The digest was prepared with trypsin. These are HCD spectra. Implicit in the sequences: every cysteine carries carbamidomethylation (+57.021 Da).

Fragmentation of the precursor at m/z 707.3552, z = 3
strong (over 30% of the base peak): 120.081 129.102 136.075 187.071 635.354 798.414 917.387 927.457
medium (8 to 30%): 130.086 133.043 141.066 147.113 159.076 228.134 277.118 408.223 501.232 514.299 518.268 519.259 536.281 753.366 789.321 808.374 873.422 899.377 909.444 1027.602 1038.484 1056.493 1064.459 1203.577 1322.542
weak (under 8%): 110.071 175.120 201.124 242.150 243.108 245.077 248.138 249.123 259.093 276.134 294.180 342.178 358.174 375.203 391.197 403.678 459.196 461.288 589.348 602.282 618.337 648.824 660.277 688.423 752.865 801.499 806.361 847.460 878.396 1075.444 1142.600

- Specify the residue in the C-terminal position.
  The residue is lysine (K).

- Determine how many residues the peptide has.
  17 amino acid residues.

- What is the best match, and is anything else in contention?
  QFVLQCDSDPELVQWKK
Estimated confidence: almost certain
Also possible: none close

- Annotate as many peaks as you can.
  [(120.081, "immonium F"), (129.102, "y1-H2O"), (130.086, "y1-NH3"), (133.043, "immonium C(cam)"), (147.113, "y1"), (248.138, "a2"), (276.134, "b2"), (358.174, "b3-NH3"), (375.203, "b3"), (461.288, "y3"), (514.299, "y8²⁺"), (589.348, "y4"), (688.423, "y5"), (752.865, "y12²⁺"), (753.366, "y12²⁺ isotope"), (801.499, "y6"), (808.374, "y13-NH3²⁺"), (873.422, "y14²⁺"), (1027.602, "y8"), (1075.444, "b9-H2O"), (1142.600, "y9")]
Probably co-isolated: ADETKDEQFEEYVQNFK, charge 3, m/z 707.32; its peaks: b2 187.071, y2 294.180, y3 408.223, y4 536.281, y5 635.354, b7 789.321, y6 798.414, b8 917.387, y7 927.457, y8 1056.493, b9 1064.459, b11 1322.542